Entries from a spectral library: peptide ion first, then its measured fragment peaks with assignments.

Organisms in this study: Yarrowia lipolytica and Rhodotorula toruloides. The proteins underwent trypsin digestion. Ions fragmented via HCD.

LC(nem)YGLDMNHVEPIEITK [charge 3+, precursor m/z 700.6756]
* (129.102, 2) y1-H2O+
* (130.086, 1) y1-NH3+
* (136.075, 5) imm(Y)
* (147.112, 3) y1+
* (157.133, 9)
* (178.316, 1)
* (201.069, 3)
* (230.150, 1) y2-H2O+
* (244.165, 1)
* (248.160, 8) y2+
* (269.132, 4)
* (299.136, 1)
* (314.154, 30) a2+
* (325.122, 2)
* (340.187, 2) internal EPI
* (342.149, 21) b2+
* (346.177, 1)
* (361.245, 3) y3+
* (364.133, 5) internal C(nem)Y-CO
* (392.128, 1) internal C(nem)Y
* (449.149, 2) internal C(nem)YG
* (490.287, 2) y4+
* (505.213, 1) b3+
* (533.303, 2) y9++
* (586.964, 2) y15+++
* (590.324, 2) y10++
* (647.330, 1) y11-NH3++
* (655.844, 4) y11++
* (662.983, 3) y16+++
* (668.282, 1)
* (678.345, 1)
* (713.358, 9) y12++
* (767.355, 1)
* (769.901, 6) y13++
* (789.413, 1) y14-H2O++
* (789.901, 2) y14-NH3++
* (798.411, 39) y14++
* (803.359, 1)
* (811.455, 2) y7-H2O+
* (829.468, 7) y7+
* (831.348, 3)
* (870.936, 4) y15-H2O++
* (871.431, 7) y15-NH3++
* (879.784, 2)
* (879.943, 100) y15++
* (896.396, 2)
* (928.536, 6) y8+
* (930.417, 3)
* (984.963, 1) y16-H2O++
* (993.971, 31) y16++
* (1002.541, 2)
* (1003.541, 2)
* (1059.453, 6)
* (1065.594, 4) y9+
* (1179.637, 3) y10+
* (1216.653, 1)
* (1235.573, 2)
* (1269.594, 2)
* (1287.517, 3)
* (1303.676, 1)
* (1310.674, 1) y11+
* (1398.638, 4)
* (1425.700, 1) y12+
* (1511.724, 3)
Probability correct: 0.99

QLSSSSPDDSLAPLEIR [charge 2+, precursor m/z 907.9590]
* (111.583, 4)
* (119.378, 4)
* (119.818, 4)
* (121.819, 4)
* (140.049, 5)
* (173.979, 5)
* (175.119, 12) y1+
* (178.319, 22)
* (197.128, 9)
* (214.154, 26) a2+
* (235.320, 7)
* (242.149, 13) b2+
* (288.202, 13) y2+
* (312.156, 8) b3-NH3+
* (329.184, 7) b3+
* (468.211, 7)
* (572.919, 7)
* (609.329, 7)
* (627.383, 67) y5+
* (641.325, 10)
* (672.823, 7)
* (698.419, 24) y6+
* (898.527, 27) y8+
* (898.954, 55) parent-H2O++
* (1013.560, 14) y9+
* (1141.681, 8)
* (1225.641, 100) y11+
* (1312.673, 26) y12+
* (1399.709, 16) y13+
* (1438.683, 7)
* (1439.633, 8)
* (1486.731, 13) y14+
* (1573.765, 45) y15+
Probability correct: 0.99

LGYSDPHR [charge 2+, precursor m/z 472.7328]
* (110.071, 4) imm(H)
* (136.075, 72) imm(Y)
* (136.127, 5)
* (143.118, 7) a2+
* (171.111, 13) b2+
* (175.118, 25) y1+
* (178.324, 19)
* (187.536, 5)
* (193.097, 14)
* (198.256, 7)
* (215.136, 6)
* (387.680, 34) y6++
* (394.815, 10)
* (409.230, 100) y3+
* (416.190, 28) y7++
* (444.221, 26)
* (458.664, 7)
* (524.257, 23) y4+
* (526.044, 8)
* (536.230, 8) b5+
* (611.290, 57) y5+
* (660.079, 8)
* (774.354, 31) y6+
* (831.374, 94) y7+
Probability correct: 0.99

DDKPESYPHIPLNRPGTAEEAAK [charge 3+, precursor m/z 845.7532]
* (121.058, 3)
* (121.067, 3)
* (129.101, 31) y1-H2O+
* (130.086, 2) y1-NH3+
* (136.075, 1) imm(Y)
* (138.170, 2)
* (147.111, 5) y1+
* (148.223, 2)
* (152.228, 2)
* (178.314, 6)
* (178.330, 2)
* (193.549, 2)
* (218.149, 4) y2+
* (226.116, 6)
* (235.117, 8)
* (313.674, 2)
* (314.133, 2) internal PES
* (323.133, 6)
* (341.145, 4) b3-H2O+
* (402.861, 2)
* (418.230, 2) y4+
* (456.213, 2) b4+
* (521.240, 3)
* (521.736, 3)
* (535.232, 4) b9++
* (554.440, 2)
* (591.775, 3) b10++
* (677.358, 20) y13++
* (726.370, 9) y20+++
* (726.704, 19) y20+++ iso1
* (733.896, 4) y14++
* (769.070, 7) y21+++
* (769.401, 35)
* (773.705, 3)
* (797.383, 6)
* (802.435, 4) y15++
* (807.400, 3)
* (807.745, 20)
* (824.393, 6)
* (835.340, 4) b7+
* (840.085, 16) parent-NH3+++
* (848.426, 2)
* (850.958, 18) y16++
* (851.458, 28) y16++ iso1
* (932.479, 3) y17++
* (932.983, 5) y17++ iso1
* (975.999, 4) y18++
* (976.500, 7) y18++ iso1
* (980.079, 3)
* (980.979, 3)
* (1025.499, 3)
* (1040.522, 4) y19++
* (1060.015, 3)
* (1080.541, 4) y20-NH3++
* (1089.050, 31) y20++
* (1089.553, 100)
* (1124.536, 5)
* (1154.551, 3) a10+
* (1160.056, 4)
* (1182.547, 4) b10+
* (1195.578, 10)
* (1353.713, 18) y13+
* (1466.804, 2) y14+
Probability correct: 0.99

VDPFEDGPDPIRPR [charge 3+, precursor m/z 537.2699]
* (120.080, 2) imm(F)
* (143.117, 1)
* (169.097, 4)
* (175.118, 2) y1+
* (178.309, 1)
* (178.326, 2)
* (187.107, 6) a2+
* (215.102, 7) b2+
* (217.133, 9) internal PF-CO
* (245.128, 5) internal PF
* (272.172, 1) y2+
* (319.708, 29) y5++
* (374.169, 2) internal PFE
* (374.213, 2)
* (385.135, 1) internal DGPD
* (454.258, 24) y8++
* (459.902, 3)
* (465.905, 100) y12+++
* (475.286, 1)
* (489.196, 5) internal DPFE
* (504.246, 5) y13+++
* (511.772, 11) y9++
* (514.181, 1)
* (518.614, 1)
* (519.279, 3)
* (520.261, 2)
* (567.288, 3) y10-H2O++
* (576.293, 30) y10++
* (589.303, 1)
* (621.382, 1) y5-NH3+
* (638.409, 10) y5+
* (649.826, 32) y11++
* (661.239, 1)
* (689.343, 1) y12-H2O++
* (689.848, 1) y12-H2O++ iso1
* (698.213, 2)
* (698.353, 53) y12++
* (698.457, 1)
* (755.869, 6) y13++
* (758.297, 10)
* (907.517, 1) y8+
Probability correct: 0.99